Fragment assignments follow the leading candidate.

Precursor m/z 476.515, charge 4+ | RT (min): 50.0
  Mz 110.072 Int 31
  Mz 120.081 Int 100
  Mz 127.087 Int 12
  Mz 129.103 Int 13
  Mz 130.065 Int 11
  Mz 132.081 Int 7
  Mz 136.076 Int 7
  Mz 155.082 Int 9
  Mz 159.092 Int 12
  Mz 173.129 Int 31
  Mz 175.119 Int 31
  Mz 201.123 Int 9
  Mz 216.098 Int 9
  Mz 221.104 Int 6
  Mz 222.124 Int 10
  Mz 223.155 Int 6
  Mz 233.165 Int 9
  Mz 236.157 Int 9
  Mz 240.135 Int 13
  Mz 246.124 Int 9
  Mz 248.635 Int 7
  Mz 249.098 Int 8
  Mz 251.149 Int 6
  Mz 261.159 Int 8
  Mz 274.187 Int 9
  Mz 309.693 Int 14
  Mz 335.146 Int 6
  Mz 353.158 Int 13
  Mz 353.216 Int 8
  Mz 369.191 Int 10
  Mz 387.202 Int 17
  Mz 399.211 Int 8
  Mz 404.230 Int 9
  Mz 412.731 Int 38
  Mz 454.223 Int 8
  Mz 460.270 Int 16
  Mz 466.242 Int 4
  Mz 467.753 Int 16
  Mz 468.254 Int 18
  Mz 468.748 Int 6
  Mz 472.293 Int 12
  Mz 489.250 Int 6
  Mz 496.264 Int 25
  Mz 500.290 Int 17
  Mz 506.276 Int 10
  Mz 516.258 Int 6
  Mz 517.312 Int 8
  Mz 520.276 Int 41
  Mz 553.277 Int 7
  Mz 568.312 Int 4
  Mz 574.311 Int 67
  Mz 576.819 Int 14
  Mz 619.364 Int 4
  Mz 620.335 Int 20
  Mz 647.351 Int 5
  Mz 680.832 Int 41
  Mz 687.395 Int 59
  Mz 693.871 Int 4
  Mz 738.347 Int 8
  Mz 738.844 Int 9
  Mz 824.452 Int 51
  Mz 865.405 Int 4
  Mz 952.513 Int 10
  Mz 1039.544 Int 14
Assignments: 175.119 is y1 +R; 274.187 is y2 +V; 460.270 is y3 +W; 574.311 is y4 +N; 687.395 is y5 +I; 824.452 is y6 +H; 412.731 is y6^2; 952.513 is y7 +Q; 1039.544 is y8 +S; 520.276 is y8^2; 576.819 is y9^2 +L; 620.335 is y10^2 +S; 693.871 is y11^2 +F; 404.230 is b3 +QKF; 517.312 is b4 +L; 222.124 is y3-17^2; 240.135 is b2-17; 387.202 is b3-17; 500.290 is b4-17; 647.351 is b5-17; 467.753 is b8-17^2; 173.129 is internal-SL-28; 201.123 is internal-SL; 216.098 is internal-SQ; 223.155 is internal-HI-28; 233.165 is internal-FL-28; 251.149 is internal-HI; 261.159 is internal-FL; 335.146 is internal-SQH-18; 353.158 is internal-SQH; 466.242 is internal-LSQH; 110.072 is imm. H; 120.081 is imm. F; 159.092 is imm. W; 468.254 is b8-17^2+i
Peptide matches:
* QKFLFSLSQHINWVR | very strong, 99%
Theoretical neutral mass: 1902.0264 Da
From protein: POC1 centriolar protein homolog A (POC1A, Q8NBT0)
Organism: Homo sapiens
Precursor neutral mass: 1902.031 Da
Order not shown by the fragments: Q1-F3

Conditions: Organism of origin: Homo sapiens. Enzymatic digestion was performed using trypsin. Peptide fragmentation: HCD.